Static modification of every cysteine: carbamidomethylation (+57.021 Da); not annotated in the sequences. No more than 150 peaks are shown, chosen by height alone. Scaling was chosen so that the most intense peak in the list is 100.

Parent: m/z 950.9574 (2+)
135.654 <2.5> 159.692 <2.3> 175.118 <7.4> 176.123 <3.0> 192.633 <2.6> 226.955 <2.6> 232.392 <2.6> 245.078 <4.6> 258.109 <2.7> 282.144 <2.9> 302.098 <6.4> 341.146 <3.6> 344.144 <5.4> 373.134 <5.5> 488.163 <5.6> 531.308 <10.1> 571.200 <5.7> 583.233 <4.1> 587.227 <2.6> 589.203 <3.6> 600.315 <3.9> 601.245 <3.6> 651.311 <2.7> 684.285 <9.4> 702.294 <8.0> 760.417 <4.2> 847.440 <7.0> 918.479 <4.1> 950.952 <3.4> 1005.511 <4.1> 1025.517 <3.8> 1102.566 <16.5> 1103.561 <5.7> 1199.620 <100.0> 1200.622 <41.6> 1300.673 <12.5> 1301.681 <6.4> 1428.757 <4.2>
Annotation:
m/z 175.118: y1
m/z 531.308: y4
m/z 760.417: y7
m/z 847.440: y8
m/z 918.479: y9
m/z 1005.511: y10
m/z 1102.566: y11
m/z 1199.620: y12
m/z 600.315: y12++
m/z 1300.673: y13
m/z 344.144: b3
m/z 601.245: b6
m/z 702.294: b7
m/z 583.233: b6-H2O
m/z 684.285: b7-H2O
m/z 950.952: precursor++
m/z 245.078: int. DE
m/z 258.109: int. EGA
m/z 282.144: int. PPS
m/z 302.098: int. DEG
m/z 373.134: int. DEGA
m/z 1103.561: y11 isotope
m/z 1200.622: y12 isotope
m/z 1301.681: y13 isotope
Best candidate: LDDEGATPPSASGATPMKR
Chance of being right: 0.99
Chemical formula: C78H129N23O30S | Calculated monoisotopic mass: 1899.8996 Da | Precursor mass error: +0.3 ppm | Matched intensity: 85% | Bond coverage: 10 of 18 | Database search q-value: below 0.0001 | Protein: Uncharacterized protein (LtaPh_3535400, A0A640KU25) | Protein positions: 306-324 | Organism: Leishmania tarentolae | Precursor neutral mass: 1899.900 Da

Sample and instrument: Species in the dataset: Leishmania tarentolae and Trypanosoma cruzi cruzi. Digestion of the proteins employed trypsin. Instrument = Q Exactive.